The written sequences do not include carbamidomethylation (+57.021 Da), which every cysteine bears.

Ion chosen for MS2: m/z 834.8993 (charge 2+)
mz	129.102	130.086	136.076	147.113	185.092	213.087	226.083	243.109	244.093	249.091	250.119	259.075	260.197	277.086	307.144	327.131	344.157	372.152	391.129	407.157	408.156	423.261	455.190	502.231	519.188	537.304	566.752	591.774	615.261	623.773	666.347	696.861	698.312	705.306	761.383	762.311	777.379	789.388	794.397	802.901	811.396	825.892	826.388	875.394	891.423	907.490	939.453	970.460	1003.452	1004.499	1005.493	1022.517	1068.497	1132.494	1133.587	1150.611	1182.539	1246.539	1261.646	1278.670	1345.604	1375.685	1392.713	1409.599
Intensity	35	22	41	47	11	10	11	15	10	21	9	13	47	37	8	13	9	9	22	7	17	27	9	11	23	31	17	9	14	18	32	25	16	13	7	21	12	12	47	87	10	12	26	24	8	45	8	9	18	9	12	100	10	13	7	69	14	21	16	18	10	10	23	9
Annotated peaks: 147.113 [y1], 260.197 [y2], 423.261 [y3], 537.304 [y4], 666.347 [y5], 907.490 [y7], 1022.517 [y8], 1150.611 [y9], 1278.670 [y10], 1392.713 [y11], 696.861 [y11++], 761.383 [y12++], 277.086 [b2], 391.129 [b3], 519.188 [b4], 762.311 [b6], 875.394 [b7], 1003.452 [b8], 502.231 [b8++], 1132.494 [b9], 566.752 [b9++], 1246.539 [b10], 623.773 [b10++], 1409.599 [b11], 705.306 [b11++], 129.102 [y1-H2O], 130.086 [y1-NH3], 777.379 [y6-NH3], 1004.499 [y8-H2O], 1005.493 [y8-NH3], 1133.587 [y9-NH3], 1261.646 [y10-NH3], 1375.685 [y11-NH3], 213.087 [b2-CH4SO], 259.075 [b2-H2O], 327.131 [b3-CH4SO], 455.190 [b4-CH4SO], 698.312 [b6-CH4SO], 811.396 [b7-CH4SO], 939.453 [b8-CH4SO], 1068.497 [b9-CH4SO], 1182.539 [b10-CH4SO], 615.261 [b10-NH3++], 1345.604 [b11-CH4SO], 249.091 [a2], 802.901 [parent-CH4SO++], 825.892 [parent-H2O++], 826.388 [parent-NH3++], 226.083 [EN-H2O internal], 243.109 [NQ internal], 244.093 [EN internal], 372.152 [ENQ internal], 407.157 [ENY internal], 136.076 [Y immonium]
Shortlist:
1) M[Oxidation]ENQKDLQENYLK, probability 99%
Molecular formula: C70H113N19O26S
Matched intensity: 90%
Backbone bonds with an ion: 12 of 12

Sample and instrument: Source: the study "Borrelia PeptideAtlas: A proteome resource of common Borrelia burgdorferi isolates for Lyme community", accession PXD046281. Species: Borreliella burgdorferi. Sample conditions: run type: fraction series; strain: B31-5A4; extract: total proteome, high pH reversed-phase fractionation; fraction: fraction 8.